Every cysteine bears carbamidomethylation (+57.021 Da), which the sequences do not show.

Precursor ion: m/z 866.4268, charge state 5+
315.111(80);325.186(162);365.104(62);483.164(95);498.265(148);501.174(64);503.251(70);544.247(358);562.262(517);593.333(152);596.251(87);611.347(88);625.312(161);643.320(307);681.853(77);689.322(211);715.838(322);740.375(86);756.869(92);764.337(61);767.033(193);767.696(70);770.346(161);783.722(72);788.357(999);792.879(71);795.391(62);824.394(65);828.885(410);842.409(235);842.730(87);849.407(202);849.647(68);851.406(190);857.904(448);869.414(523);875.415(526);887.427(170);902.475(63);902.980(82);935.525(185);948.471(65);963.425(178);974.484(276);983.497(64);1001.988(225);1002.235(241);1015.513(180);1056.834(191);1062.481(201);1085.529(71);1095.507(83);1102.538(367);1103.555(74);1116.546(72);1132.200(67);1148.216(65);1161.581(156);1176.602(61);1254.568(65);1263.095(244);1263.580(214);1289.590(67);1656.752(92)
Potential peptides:
1. VPQPGNTKIPEPGCTKVPEPGCTKVPEPGCTKVPEPGCTK - 0.90
PTMs: only the fixed ones | Precursor mass error: -3.1 ppm | Bonds covered: 12 of 39 | From protein: Small proline-rich protein 3 (SPRR3, Q9UBC9) | Location: 45-84 | Order taken from the database: V1-Q3, P4-I9, P10-K16, P18-E19, P20-V25, P26-E27, P28-C30, P34-E35, P36-K40
Fragment ions:
788.357 y7
875.415 y24(3+)
869.414 y8-H2O
562.262 y5
828.885 y15(2+)
544.247 y5-H2O
715.838 y13(2+)
643.320 int(PGCTKV)
1263.095 y23(2+)
842.409 y23(3+)
767.033 y21(3+)
935.525 b9
1015.513 y9
887.427 y8
325.186 b3
770.346 y7-H2O
498.265 int(PGNTK)
1656.752 y15
611.347 int(PGNTKI)
902.980 b17(2+) iso1
315.111 int(PGC)
1116.546 y10
1254.568 y23-NH3(2+)
902.475 b17(2+)

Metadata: The specimen is from Homo sapiens. Conditions of this sample: material: urine; method: MStern blot, Q Exactive, 75 min gradient, DDA. enzyme=trypsin. Peptide fragmentation: HCD.